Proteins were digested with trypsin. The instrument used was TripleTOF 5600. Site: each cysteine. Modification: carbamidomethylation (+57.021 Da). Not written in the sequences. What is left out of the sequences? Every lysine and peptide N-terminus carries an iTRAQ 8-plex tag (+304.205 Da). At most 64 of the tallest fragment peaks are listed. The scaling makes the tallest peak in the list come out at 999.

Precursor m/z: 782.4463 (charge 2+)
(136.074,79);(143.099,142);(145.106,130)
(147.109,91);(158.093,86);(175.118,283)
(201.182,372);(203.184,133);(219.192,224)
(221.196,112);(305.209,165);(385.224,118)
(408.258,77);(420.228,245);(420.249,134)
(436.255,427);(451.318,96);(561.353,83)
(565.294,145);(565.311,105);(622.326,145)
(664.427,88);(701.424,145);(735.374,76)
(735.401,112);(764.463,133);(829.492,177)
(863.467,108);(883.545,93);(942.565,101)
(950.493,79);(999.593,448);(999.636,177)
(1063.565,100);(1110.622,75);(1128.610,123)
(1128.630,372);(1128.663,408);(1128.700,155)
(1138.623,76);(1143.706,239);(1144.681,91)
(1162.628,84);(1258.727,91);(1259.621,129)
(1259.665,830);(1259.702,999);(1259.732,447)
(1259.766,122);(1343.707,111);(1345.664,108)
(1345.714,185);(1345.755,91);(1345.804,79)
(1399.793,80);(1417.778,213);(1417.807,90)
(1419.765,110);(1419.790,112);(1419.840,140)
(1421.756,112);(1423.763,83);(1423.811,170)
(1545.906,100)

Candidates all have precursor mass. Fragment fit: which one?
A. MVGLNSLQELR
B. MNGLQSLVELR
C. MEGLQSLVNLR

MEGLQSLVNLR (C).

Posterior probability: 0.99
Annotated peaks: y1-NH3 at 158.093, y1 at 175.118, y3-NH3 at 385.224, a1 at 408.258, b1 at 436.255, b2 at 565.294, b3 at 622.326, y6 at 701.424, b4 at 735.401, y7 at 829.492, b5 at 863.467, y8 at 942.565, b6 at 950.493, y9 at 999.593, b7 at 1063.565, y10-H2O at 1110.622, y10 at 1128.630, b8 at 1162.628, b9-NH3 at 1259.665